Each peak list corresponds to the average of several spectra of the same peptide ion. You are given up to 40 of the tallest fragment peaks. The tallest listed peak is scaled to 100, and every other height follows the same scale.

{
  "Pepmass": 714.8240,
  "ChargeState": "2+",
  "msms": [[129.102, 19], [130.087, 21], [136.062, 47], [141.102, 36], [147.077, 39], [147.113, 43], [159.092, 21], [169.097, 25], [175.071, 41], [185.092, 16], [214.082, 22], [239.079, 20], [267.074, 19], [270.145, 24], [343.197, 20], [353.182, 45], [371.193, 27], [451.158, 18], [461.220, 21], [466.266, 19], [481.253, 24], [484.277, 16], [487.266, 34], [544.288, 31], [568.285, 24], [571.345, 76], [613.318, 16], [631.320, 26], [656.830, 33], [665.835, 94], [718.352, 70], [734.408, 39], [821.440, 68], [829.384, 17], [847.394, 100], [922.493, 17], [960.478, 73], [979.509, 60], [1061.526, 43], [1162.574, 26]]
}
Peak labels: 147.113 -> y1, 487.266 -> y4, 544.288 -> y5, 631.320 -> y6, 718.352 -> y7, 847.394 -> y8, 960.478 -> y9, 1061.526 -> y10, 1162.574 -> y11, 267.074 -> b2, 129.102 -> y1-H2O, 130.087 -> y1-NH3, 829.384 -> y8-H2O, 169.097 -> b2-H3PO4, 270.145 -> b3-H3PO4, 371.193 -> b4-H3PO4, 451.158 -> b4-H2O, 484.277 -> b5-H3PO4, 613.318 -> b6-H3PO4, 239.079 -> a2, 665.835 -> precursor-H3PO4²⁺, 147.077 -> int(SS-CO), 175.071 -> int(SS), 159.092 -> Imm-W
Leading candidate: S[Phospho]VTTLESSGPGWK (confidence 99%)
PTMs: phosphorylation on S1
Calculated mass: 1427.6334 Da
Share of listed intensity explained: 60%
Bonds covered: 9 of 12
Residues the ladder does not order: S1-V2, P10-W12

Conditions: The biological material was derived from Escherichia coli. The peptide ions were fragmented by HCD.